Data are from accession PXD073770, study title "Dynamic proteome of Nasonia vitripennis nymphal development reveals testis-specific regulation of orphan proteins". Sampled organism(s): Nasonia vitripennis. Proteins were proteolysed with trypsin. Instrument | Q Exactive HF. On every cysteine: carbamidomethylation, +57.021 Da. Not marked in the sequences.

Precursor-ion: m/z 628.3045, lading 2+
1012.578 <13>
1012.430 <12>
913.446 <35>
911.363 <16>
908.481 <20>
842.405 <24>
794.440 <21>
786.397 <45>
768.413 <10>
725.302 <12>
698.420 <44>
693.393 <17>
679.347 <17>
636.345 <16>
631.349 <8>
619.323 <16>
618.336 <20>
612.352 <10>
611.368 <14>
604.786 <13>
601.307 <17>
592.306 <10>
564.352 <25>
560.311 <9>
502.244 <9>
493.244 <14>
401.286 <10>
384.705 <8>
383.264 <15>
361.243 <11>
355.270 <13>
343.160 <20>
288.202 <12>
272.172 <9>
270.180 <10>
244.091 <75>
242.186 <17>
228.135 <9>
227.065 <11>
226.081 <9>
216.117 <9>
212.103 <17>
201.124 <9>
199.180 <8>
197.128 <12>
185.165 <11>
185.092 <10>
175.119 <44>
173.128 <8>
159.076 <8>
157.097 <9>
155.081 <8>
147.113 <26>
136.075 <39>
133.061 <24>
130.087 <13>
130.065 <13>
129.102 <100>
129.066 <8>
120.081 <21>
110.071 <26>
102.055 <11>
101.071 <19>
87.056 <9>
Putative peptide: DQVAYSVGAMSK (0.99)
Ions assigned:
- y1 +K, 147.113
- y5, 493.244
- y6 +V, 592.306
- y7 +S, 679.347
- y8 +Y, 842.405
- y9 +A, 913.446
- b2 +DQ, 244.091
- b3 +V, 343.160
- y1-H2O, 129.102
- y1-NH3, 130.087
- b2-H2O, 226.081
- b2-NH3, 227.065
- int. VGA, 228.135
- imm Q, 101.071
- imm Y, 136.075
Another precursor seems to contribute: QALHSVPNQNTEYILR, charge 3, m/z 628.33; its peaks: y1 175.119, y2 288.202, y3 401.286, y4 564.352, b6 636.345, y5 693.393, y6 794.440, y7 908.481